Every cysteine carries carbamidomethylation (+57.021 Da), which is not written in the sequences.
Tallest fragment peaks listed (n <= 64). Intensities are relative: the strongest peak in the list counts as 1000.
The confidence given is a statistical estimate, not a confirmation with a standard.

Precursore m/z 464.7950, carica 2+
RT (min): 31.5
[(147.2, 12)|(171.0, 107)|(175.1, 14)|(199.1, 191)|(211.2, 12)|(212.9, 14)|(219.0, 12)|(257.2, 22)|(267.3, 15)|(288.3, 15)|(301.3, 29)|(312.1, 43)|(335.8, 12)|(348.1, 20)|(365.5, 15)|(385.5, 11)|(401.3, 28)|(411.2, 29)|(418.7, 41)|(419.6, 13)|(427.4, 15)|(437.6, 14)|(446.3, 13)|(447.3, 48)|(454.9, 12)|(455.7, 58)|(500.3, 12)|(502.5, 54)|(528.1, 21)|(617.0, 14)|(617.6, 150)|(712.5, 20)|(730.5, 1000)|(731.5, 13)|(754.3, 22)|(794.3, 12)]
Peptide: VVLDTILR (very strong, 99%)
Theoretical neutral mass: 927.5753 Da; Error: +0.1 ppm; Intensity explained: 79%; Protein match: Valine--tRNA ligase (valS, A0ABY6HJ59); Species: Acetobacterium wieringae; Order taken from the database: none
Annotation:
[(147.2, 12) <?>|(171.0, 107) <a2>|(175.1, 14) <?>|(199.1, 191) <b2>|(211.2, 12) <?>|(212.9, 14) <?>|(219.0, 12) <?>|(257.2, 22) <?>|(267.3, 15) <?>|(288.3, 15) <?>|(301.3, 29) <?>|(312.1, 43) <b3>|(335.8, 12) <?>|(348.1, 20) <?>|(365.5, 15) <?>|(385.5, 11) <?>|(401.3, 28) <y3>|(411.2, 29) <?>|(418.7, 41) <?>|(419.6, 13) <?>|(427.4, 15) <?>|(437.6, 14) <?>|(446.3, 13) <?>|(447.3, 48) <?>|(454.9, 12) <?>|(455.7, 58) <p-H2O++>|(500.3, 12) <?>|(502.5, 54) <y4>|(528.1, 21) <b5>|(617.0, 14) <?>|(617.6, 150) <y5>|(712.5, 20) <?>|(730.5, 1000) <y6>|(731.5, 13) <y6 13C>|(754.3, 22) <b7>|(794.3, 12) <?>]

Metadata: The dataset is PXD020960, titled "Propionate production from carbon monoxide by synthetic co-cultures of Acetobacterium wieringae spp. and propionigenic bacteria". Organisms in this study: Acetobacterium wieringae and Anaerotignum neopropionicum DSM 3847. Cell pellets lysed in SDS buffer with sonication; 60 µg protein run shortly on SDS-PAGE, lane cut into four slices, reduced, alkylated, in-gel trypsin digested, C18 cleanup; nanoLC C18 reversed phase, LTQ-Orbitrap XL positive mode, data-dependent CID MS/MS, label-free quantitation. Sample conditions: strain: Acetobacterium wieringae strain JM + Anaerotignum neopropionicum DSM 3847; material: cell pellet; treatment: carbon monoxide with 20 mM acetate; medium: basal medium with 1 mM formate, 0.1 g/L yeast extract, 20 mM acetate, CO/N2/CO2 (50:30:20) headspace; time: day 4; extract: SDS lysate, in-gel trypsin digest; fraction: gel slice 1. The proteins were cleaved with trypsin. Ion dissociation was performed by CID. Fragments were measured at unit resolution, so match them within 0.5 m/z.